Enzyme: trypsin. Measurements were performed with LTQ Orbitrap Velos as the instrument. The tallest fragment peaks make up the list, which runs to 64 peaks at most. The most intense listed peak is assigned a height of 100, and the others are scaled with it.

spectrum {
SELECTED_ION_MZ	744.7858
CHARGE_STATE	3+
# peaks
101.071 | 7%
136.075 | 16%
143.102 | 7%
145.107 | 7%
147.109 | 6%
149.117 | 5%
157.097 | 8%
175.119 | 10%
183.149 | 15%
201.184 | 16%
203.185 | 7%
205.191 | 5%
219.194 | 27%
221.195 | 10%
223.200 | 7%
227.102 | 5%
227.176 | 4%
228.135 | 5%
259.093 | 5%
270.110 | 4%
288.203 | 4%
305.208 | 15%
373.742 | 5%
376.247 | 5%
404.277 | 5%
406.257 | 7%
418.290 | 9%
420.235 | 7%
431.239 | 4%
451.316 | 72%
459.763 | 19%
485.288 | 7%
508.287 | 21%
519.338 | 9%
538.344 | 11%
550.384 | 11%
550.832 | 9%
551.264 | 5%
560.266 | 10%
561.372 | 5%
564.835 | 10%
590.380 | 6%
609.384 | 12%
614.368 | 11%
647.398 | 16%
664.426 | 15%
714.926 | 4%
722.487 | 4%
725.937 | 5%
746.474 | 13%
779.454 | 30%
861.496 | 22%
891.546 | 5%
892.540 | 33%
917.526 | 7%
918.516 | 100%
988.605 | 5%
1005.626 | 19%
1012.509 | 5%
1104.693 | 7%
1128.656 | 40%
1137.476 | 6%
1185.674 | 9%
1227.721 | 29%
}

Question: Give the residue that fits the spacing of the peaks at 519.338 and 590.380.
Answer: The residue mass of alanine (A) is 71.037, which matches the gap of 71.042.

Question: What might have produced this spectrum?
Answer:
* [iTRAQ8plex]-TIAGVN[Deamidated]GPLVILDNVK[iTRAQ8plex] [0.99]

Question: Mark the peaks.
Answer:
918.516: b7
451.316: y1
1128.656: b9
892.540: y5
779.454: y4
1227.721: b10
861.496: b6
1005.626: y6
647.398: b4
664.426: y3
746.474: b5
609.384: y8^2
550.384: y2
519.338: b2
157.097: internal-GV
1104.693: y7
406.257: b1
590.380: b3
228.135: internal-AGV
988.605: y6-NH3
227.176: internal-IL
270.110: internal-N[Deamidated]GP

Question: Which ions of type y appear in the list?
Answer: y1, y2, y3, y4, y5, y6, y7 and y8.

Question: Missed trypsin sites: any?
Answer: None present.

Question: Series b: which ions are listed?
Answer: b1, b2, b3, b4, b5, b6, b7, b9 and b10.

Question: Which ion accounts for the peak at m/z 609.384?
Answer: The peak at m/z 609.384 comes from y8^2, that is, the last 8 residues (LVILDNVK), charge 2+.